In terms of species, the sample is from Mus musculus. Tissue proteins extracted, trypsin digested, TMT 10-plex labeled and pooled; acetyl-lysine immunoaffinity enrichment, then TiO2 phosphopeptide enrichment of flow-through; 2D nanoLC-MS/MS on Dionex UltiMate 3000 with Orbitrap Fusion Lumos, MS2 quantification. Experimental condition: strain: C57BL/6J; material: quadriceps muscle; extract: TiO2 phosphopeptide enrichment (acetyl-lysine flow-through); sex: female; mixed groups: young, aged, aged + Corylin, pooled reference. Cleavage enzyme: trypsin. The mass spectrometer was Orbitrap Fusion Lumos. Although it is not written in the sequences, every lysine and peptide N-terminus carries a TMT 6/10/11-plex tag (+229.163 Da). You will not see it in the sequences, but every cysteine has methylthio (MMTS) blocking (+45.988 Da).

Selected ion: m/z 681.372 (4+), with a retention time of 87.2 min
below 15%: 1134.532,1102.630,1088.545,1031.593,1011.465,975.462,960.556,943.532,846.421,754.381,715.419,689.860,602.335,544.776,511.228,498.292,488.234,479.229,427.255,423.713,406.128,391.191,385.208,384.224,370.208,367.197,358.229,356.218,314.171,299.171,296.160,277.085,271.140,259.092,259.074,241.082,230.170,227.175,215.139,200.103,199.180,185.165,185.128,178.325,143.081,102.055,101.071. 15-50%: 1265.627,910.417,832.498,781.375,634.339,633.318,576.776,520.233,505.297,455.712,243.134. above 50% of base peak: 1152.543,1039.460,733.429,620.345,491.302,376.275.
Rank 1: QFEM[+15.9949]EELILELAAQVLEDK
Conf.: 0.99
Chemical formula: C116[13C]8H202N24[15N]2O39S
Explained intensity: 81%
Backbone bonds with an ion: 16 of 18
Source protein: Calsequestrin-1 (Casq1, O09165)
Precursor neutral mass: 2721.459 Da
Residues the ladder does not order: L9-L11
What each peak is: imm Q = 101.071 | imm E = 102.055 | int. AA = 143.081 | int. LA = 185.128 | int. LI-CO = 199.180 | int. AQ = 200.103 | int. EL-CO = 215.139 | int. LI = 227.175 | tag ion = 230.170 | int. EE-H2O = 241.082 | int. EL = 243.134 | int. EM[+15.9949]-H2O = 259.074 | int. EE = 259.092 | int. AAQ = 271.140 | int. EM[+15.9949] = 277.085 | int. ELA-H2O = 296.160 | int. AQV = 299.171 | int. ELA = 314.171 | int. ELI = 356.218 | b1 = 358.229 | int. AAQV = 370.208 | y1 = 376.275 | int. LAAQ = 384.224 | int. ELAA = 385.208 | int. EM[+15.9949]E = 406.128 | int. LELA = 427.255 | y2 = 491.302 | b2 = 505.297 | y3-H2O = 602.335 | y3 = 620.345 | b3 = 634.339 | y4-H2O = 715.419 | y4 = 733.429 | b4 = 781.375 | y5 = 832.498 | b5-CH4SO = 846.421 | b5 = 910.417 | y6-NH3 = 943.532 | y6 = 960.556 | b6-CH4SO = 975.462 | a6 = 1011.465 | y7 = 1031.593 | b6 = 1039.460 | b7-CH4SO = 1088.545 | y8 = 1102.630 | b7-H2O = 1134.532 | b7 = 1152.543 | b8 = 1265.627